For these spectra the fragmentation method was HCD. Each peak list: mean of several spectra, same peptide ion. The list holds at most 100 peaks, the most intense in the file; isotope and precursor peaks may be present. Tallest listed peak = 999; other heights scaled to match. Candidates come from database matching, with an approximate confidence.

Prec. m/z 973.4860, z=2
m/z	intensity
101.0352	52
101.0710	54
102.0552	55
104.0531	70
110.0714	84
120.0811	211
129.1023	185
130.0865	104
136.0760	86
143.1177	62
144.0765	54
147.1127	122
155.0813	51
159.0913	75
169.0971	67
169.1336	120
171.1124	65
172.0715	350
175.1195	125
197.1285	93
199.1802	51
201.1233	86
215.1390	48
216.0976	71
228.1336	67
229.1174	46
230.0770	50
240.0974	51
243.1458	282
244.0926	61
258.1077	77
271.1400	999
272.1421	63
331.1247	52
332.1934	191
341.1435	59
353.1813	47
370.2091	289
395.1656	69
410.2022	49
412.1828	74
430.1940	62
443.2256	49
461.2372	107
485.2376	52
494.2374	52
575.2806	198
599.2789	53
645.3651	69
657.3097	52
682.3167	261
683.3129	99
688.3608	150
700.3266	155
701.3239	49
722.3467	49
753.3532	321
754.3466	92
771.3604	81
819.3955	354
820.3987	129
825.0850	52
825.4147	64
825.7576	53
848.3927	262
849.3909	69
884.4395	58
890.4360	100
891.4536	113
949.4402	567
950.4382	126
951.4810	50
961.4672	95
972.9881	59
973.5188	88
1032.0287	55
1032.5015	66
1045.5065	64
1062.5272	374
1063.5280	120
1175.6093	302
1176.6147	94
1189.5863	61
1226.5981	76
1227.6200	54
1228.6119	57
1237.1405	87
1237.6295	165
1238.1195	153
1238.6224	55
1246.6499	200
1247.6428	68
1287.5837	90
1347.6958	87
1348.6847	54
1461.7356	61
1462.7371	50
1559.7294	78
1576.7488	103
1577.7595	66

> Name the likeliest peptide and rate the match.
[+43.0058]-GAVVDNTALLTC[+57.0215]LNEGQK
Assignment confidence: very strong, 99%
Lower-ranked matches: n/a

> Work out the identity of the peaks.
101.0352 b1
101.0710 imm Q
102.0552 imm E
129.1023 y1-H2O
130.0865 y1-NH3
143.1177 internal AV-CO
144.0765 a2
147.1127 y1
171.1124 internal AV
172.0715 b2
197.1285 internal LT-H2O
215.1390 internal LT
216.0976 internal NT
228.1336 internal LN
230.0770 internal DN
243.1458 a3
244.0926 internal NE
271.1400 b3
272.1421 b3+i
331.1247 internal DNT
332.1934 y3
370.2091 b4
430.1940 internal VDNT
443.2256 y4-H2O
461.2372 y4
485.2376 b5
575.2806 y5
599.2789 b6
682.3167 b7-H2O
683.3129 b7-H2O+i
688.3608 y6
700.3266 b7
701.3239 b7+i
753.3532 b8-H2O
754.3466 b8-H2O+i
771.3604 b8
848.3927 y7
849.3909 y7+i
884.4395 b9
949.4402 y8
950.4382 y8+i
1045.5065 y9-NH3
1062.5272 y9
1063.5280 y9+i
1175.6093 y10
1176.6147 y10+i
1246.6499 y11
1247.6428 y11+i
1347.6958 y12
1348.6847 y12+i
1461.7356 y13
1462.7371 y13+i
1559.7294 y14-NH3

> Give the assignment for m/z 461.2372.
mz=461.2372; ion=y4; description=the last 4 residues (EGQK), charge 1+